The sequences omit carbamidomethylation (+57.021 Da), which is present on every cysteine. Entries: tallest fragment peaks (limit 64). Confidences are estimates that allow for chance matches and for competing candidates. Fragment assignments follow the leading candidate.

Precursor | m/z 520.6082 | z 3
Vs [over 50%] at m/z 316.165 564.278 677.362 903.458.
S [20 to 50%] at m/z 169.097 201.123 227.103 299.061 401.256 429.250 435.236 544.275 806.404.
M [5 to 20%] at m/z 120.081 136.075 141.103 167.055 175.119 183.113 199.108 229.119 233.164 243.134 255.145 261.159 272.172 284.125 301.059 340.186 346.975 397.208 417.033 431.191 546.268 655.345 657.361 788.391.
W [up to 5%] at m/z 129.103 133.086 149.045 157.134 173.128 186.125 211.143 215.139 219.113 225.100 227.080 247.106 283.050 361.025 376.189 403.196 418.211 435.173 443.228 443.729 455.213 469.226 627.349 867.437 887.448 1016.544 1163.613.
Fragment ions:
immonium F 120.081
immonium Y 136.075
internal PA-CO 141.103
internal PA 169.097
y1 175.119
internal PE-CO 199.108
a2 201.123
internal LP 211.143
internal EI-CO 215.139
internal AF 219.113
internal PE 227.103
b2 229.119
internal FL-CO 233.164
internal EI 243.134
y2-NH3 255.145
internal FL 261.159
y2 272.172
internal DPA 284.125
internal PAF 316.165
internal LPE 340.186
b4 397.208
y3-NH3 418.211
internal PAFL 429.250
internal DPAF 431.191
y3 435.236
y7-H2O²⁺ 443.228
b5 544.275
y4-H2O 546.268
y4 564.278
internal PAFLPE 655.345
b6 657.361
y5 677.362
y6-H2O 788.391
y6 806.404
y7 903.458
y8 1016.544
y9 1163.613
Putative IDs:
1) LDPAFLPEIEYPR, secure
Modifications: none
Monoisotopic mass: 1558.8031 Da
Bonds covered: 10 of 12
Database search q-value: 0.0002
Stretches of unproven order: L1-D2, P3-A4

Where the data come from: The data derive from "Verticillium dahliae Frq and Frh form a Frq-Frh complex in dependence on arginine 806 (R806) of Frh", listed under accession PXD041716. Origin (species): Verticillium dahliae JR2. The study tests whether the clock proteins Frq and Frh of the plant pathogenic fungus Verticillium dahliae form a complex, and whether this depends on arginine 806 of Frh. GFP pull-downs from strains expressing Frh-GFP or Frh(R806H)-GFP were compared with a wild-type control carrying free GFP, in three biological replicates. Cleaved with trypsin. Mass spectrometer: Q Exactive HF. Fragment peaks have been charge-reduced to 1+ wherever their charge could be determined.